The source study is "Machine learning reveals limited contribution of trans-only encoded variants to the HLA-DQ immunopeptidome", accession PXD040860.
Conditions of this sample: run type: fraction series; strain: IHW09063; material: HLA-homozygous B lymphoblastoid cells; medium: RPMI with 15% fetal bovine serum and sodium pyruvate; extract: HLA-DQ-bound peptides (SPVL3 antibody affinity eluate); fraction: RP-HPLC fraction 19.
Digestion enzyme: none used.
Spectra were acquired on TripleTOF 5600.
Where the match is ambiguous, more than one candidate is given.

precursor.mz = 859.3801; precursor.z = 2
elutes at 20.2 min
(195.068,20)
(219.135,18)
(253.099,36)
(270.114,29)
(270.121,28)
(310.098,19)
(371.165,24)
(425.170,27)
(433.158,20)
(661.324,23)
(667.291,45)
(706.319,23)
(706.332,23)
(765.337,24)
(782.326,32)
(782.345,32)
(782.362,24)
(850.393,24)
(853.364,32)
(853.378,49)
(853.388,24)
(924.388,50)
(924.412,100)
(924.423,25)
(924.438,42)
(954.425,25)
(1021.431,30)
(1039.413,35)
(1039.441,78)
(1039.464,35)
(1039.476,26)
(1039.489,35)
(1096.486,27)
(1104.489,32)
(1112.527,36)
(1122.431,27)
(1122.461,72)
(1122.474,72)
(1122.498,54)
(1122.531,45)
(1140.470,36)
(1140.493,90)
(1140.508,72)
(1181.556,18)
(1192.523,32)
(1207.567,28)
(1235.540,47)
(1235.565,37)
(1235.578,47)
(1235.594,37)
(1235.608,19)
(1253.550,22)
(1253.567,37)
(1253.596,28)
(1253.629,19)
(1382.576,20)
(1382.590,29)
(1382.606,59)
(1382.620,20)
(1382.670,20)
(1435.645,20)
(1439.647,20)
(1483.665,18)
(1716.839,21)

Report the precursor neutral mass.
From (m/z − 1.00728) × 2 we get 1716.746 Da.

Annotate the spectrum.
{"667.291": "b6+", "782.326": "b7+ +D", "853.364": "b8+ +A", "924.412": "b9+ +A", "1039.441": "b10+ +D", "1140.470": "b11+ +T", "1253.567": "b12+ +I", "1382.606": "b13+ +E", "1483.665": "b14+ +T", "661.324": "y6-H2O+", "270.114": "b3-H2O+", "1021.431": "b10-H2O+", "1122.474": "b11-H2O+", "1235.565": "b12-H2O+", "850.393": "p-H2O++"}

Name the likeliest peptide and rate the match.
DATEIHDAADTIETDT
Confidence in the match: 99%
Lower-ranked matches: none

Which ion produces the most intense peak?
The peak at m/z 924.412 belongs to b9+, i.e. the first 9 residues (DATEIHDAA), charge 1+.

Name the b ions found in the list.
b6, b7, b8, b9, b10, b11, b12, b13 and b14.